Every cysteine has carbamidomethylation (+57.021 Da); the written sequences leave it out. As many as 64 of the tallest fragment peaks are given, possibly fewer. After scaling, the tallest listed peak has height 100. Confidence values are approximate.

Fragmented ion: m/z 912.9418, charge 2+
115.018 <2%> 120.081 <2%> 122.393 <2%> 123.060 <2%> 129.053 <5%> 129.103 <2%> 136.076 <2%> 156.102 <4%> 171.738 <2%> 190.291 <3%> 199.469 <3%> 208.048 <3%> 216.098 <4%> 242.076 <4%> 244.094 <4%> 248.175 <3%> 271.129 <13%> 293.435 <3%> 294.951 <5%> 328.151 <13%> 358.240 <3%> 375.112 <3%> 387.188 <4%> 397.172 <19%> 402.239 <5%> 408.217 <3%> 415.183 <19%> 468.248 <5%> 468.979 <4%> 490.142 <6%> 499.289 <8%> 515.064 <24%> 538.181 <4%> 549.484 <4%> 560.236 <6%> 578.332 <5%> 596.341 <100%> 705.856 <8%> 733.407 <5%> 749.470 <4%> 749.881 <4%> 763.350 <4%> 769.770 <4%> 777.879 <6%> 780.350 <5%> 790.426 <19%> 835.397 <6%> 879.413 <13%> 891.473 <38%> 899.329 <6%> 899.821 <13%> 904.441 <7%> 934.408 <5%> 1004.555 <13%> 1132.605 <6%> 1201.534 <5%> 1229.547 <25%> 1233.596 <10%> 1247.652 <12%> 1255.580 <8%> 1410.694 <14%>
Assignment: (+42.01)-LDGSYDQLTGHPPGPTK (confidence 99%)
Explained intensity: 69%
Backbone bonds with an ion: 13 of 16
Species: Homo sapiens
Measured neutral mass: 1823.869 Da
Order not shown by the fragments: G14-K17
Peak assignments:
y(4) 402.24
y(5) 499.29
y(6) 596.34
y(7) 733.41
y(8) 790.43
y(9) 891.47
y(10) 1004.56
y(11) 1132.61
y(12) 1247.65
y(13) 1410.69
y(13)^2 705.86
y(15)^2 777.88
y(16)^2 835.40
b(1) 156.10
b(2) 271.13
b(3) 328.15
b(4) 415.18
b(8) 934.41
b(11) 1229.55
y(1)-H2O 129.10
y(6)-H2O 578.33
b(4)-H2O 397.17
b(5)-H2O 560.24
b(15)-H2O^2 780.35
a(4) 387.19
prec-NH3^2 904.44
internal-DQ-CO 216.10
internal-DQ 244.09
imm. Y 136.08

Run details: Species sampled: Homo sapiens. Ions fragmented via HCD.